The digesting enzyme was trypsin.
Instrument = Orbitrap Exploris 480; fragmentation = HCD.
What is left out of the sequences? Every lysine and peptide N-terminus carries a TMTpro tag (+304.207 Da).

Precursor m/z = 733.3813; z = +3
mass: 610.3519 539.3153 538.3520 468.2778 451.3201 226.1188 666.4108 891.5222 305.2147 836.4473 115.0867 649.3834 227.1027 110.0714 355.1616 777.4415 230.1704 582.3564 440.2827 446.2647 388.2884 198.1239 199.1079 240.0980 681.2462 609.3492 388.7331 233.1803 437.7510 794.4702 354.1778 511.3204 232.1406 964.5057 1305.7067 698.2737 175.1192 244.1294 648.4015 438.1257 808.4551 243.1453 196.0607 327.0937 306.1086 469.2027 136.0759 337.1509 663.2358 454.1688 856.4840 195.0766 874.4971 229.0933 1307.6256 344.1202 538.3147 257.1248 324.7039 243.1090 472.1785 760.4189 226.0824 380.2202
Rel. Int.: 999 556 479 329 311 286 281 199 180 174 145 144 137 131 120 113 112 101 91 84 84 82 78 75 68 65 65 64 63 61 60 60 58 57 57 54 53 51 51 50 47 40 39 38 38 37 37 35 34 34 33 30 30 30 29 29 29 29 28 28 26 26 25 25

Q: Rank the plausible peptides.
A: YAAPEQNNDPQQSK - 99%

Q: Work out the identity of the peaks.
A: 136.0759 immonium Y, 198.1239 int. PQ-CO, 199.1079 int. PE-CO, 226.1188 int. PQ, 227.1027 int. PE, 229.0933 int. NN, 243.1090 int. QN, 257.1248 int. QQ, 305.2147 whole tag, 324.7039 y3-H2O++, 337.1509 int. PEQ-H2O, 344.1202 int. NND, 354.1778 int. PQQ, 355.1616 int. PEQ, 388.7331 y4-H2O++, 437.7510 y5-NH3++, 440.2827 a1, 446.2647 y5++, 451.3201 y1, 468.2778 b1, 469.2027 int. PEQN, 472.1785 int. QNND, 511.3204 a2, 538.3520 y2, 539.3153 b2, 582.3564 a3, 610.3519 b3, 648.4015 y3-H2O, 649.3834 y3-NH3, 666.4108 y3, 698.2737 int. PEQNND, 777.4415 y4-NH3, 794.4702 y4, 808.4551 a5, 836.4473 b5, 874.4971 y5-NH3, 891.5222 y5, 964.5057 b6, 1307.6256 b9

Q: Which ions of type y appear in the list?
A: y1, y2, y3, y4 and y5.

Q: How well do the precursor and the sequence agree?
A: The theoretical m/z is 733.3826, which gives an error of -1.8 ppm.